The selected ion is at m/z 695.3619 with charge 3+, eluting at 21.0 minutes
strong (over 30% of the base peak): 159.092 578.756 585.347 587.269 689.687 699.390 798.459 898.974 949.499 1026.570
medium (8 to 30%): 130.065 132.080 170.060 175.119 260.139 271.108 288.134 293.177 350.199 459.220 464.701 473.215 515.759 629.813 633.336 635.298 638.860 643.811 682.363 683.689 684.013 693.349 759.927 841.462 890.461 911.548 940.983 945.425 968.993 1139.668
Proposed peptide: WTDYKNHIDLVNPANKR, high
Mods: none; Elemental formula: C93H142N28O27; Calculated mass: 2083.0599 Da; Cleavages seen: 12 of 16; Protein match: succinate dehydrogenase (Celly_1407, F0RHX0); Location: 17-33; Organism: Cellulophaga lytica; Stretches of unproven order: K5-N6, P13-K16
Marked peaks:
| m/z | ion |
|---|---|
| 699.390 | y6 |
| 585.347 | y5 |
| 159.092 | W immonium |
| 1026.570 | y9 |
| 898.974 | y15^2+ |
| 949.499 | y16^2+ |
| 689.687 | p-17^3+ |
| 587.269 | b9^2+ |
| 578.756 | b9-17^2+ |
| 798.459 | y7 |
| 635.298 | b10-17^2+ |
| 841.462 | y14^2+ |
| 911.548 | y8 |
| 643.811 | b10^2+ |
| 293.177 | y5^2+ |
| 288.134 | b2 |
| 633.336 | y16^3+ |
| 945.425 | b7 |
| 682.363 | y6-17 |
| 350.199 | y6^2+ |
| 940.983 | y16-17^2+ |
| 175.119 | y1 |
| 260.139 | a2 |
| 759.927 | y13^2+ |
| 473.215 | b7^2+ |
| 693.349 | b11^2+ |
| 638.860 | y11^2+ |
| 890.461 | y15-17^2+ |
| 464.701 | b7-17^2+ |

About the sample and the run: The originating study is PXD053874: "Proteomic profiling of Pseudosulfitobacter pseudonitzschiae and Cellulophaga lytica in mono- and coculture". Species listed for the study: Cellulophaga lytica and Pseudosulfitobacter pseudonitzschiae. Enzyme used for proteolysis: trypsin. Instrument: Orbitrap Exploris 480, HCD.